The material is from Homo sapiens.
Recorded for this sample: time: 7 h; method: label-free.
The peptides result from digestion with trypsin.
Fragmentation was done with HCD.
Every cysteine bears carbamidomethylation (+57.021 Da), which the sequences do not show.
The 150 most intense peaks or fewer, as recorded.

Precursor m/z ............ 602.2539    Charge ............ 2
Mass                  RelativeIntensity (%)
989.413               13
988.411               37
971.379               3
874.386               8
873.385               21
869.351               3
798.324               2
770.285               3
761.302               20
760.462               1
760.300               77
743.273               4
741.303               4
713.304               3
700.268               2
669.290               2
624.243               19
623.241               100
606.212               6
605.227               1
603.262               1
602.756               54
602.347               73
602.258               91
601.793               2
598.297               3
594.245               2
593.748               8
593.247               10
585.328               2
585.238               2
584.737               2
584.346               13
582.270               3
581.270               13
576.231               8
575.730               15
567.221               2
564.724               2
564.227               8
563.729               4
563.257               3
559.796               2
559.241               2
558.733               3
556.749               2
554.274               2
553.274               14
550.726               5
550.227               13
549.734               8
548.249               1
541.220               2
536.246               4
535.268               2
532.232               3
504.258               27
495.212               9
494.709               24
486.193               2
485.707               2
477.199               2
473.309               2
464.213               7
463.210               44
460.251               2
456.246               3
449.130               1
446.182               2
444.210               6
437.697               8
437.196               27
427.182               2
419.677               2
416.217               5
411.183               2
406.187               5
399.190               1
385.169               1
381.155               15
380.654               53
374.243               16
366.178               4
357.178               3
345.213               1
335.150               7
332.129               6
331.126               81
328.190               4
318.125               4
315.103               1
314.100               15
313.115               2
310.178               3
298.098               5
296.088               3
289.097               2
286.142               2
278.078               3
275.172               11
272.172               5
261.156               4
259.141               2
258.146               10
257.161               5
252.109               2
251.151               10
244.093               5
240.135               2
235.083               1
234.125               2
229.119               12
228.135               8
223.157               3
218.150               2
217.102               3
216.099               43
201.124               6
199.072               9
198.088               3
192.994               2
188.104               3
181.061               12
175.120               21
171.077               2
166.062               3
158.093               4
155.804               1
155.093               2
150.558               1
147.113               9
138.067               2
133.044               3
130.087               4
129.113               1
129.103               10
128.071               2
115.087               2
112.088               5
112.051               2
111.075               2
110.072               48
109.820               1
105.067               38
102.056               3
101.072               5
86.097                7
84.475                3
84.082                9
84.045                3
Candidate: SQDLHCGACR
Conf.: secure
Modifications: only the fixed ones
Molecular formula: C45H74N18O17S2
Monoisotopic mass: 1202.4921 Da
Matched intensity: 73%
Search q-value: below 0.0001
Source protein: Protein canopy homolog 2 (CNPY2, Q9Y2B0)
Neutral mass: 1202.493 Da
Annotated peaks: 623.241 -> y(5), 602.258 -> parent^2, 331.126 -> b(3), 760.300 -> y(6), 602.756 -> parent^2 isotope, 380.654 -> y(6)^2, 110.072 -> immonium H, 463.210 -> y(4), 216.099 -> b(2), 988.411 -> y(8), 437.196 -> y(7)^2, 494.709 -> y(8)^2, 873.385 -> y(7), 175.120 -> y(1), 761.302 -> y(6) isotope, 624.243 -> y(5) isotope, 314.100 -> b(3)-NH3, 381.155 -> y(6)^2 isotope, 553.274 -> a(5), 581.270 -> b(5), 550.227 -> y(9)-NH3^2, 989.413 -> y(8) isotope, 229.119 -> int DL, 593.247 -> parent-H2O^2, 251.151 -> int LH, 199.072 -> b(2)-NH3, 495.212 -> y(8)^2 isotope, 593.748 -> parent-H2O^2 isotope, 437.697 -> y(7)^2 isotope, 874.386 -> y(7) isotope, 549.734 -> y(9)-H2O^2, 464.213 -> y(4) isotope, 86.097 -> immonium L/I, 335.150 -> y(2), 332.129 -> b(3) isotope, 606.212 -> y(5)-NH3, 444.210 -> b(4), 201.124 -> int DL-CO, 112.088 -> immonium R-NH3, 416.217 -> a(4), 550.726 -> y(9)-NH3^2 isotope, 298.098 -> int HC, 101.072 -> immonium Q, 244.093 -> int QD, 406.187 -> y(3), 743.273 -> y(6)-NH3, 318.125 -> y(2)-NH3, 366.178 -> int DLH, 158.093 -> y(1)-NH3, 741.303 -> b(6), 558.733 -> y(9)^2, 223.157 -> int LH-CO, 188.104 -> a(2), 133.044 -> immonium C(cam), 563.257 -> b(5)-H2O, 713.304 -> a(6), 582.270 -> b(5) isotope, 198.088 -> b(2)-H2O, 357.178 -> int QDL, 217.102 -> b(2) isotope, 971.379 -> y(8)-NH3, 84.045 -> immonium Q-NH3, 554.274 -> a(5) isotope, 594.245 -> parent-H2O^2 2nd isotope, 313.115 -> b(3)-H2O, 411.183 -> int LHC, 427.182 -> b(4)-NH3, 798.324 -> b(7), 289.097 -> int CGA, 486.193 -> y(8)-NH3^2, 111.075 -> immonium H isotope, 446.182 -> y(4)-NH3, 485.707 -> y(8)-H2O^2, 129.113 -> immonium R, 603.262 -> parent^2 2nd isotope, 315.103 -> b(3)-NH3 isotope, 449.130 -> int CGAC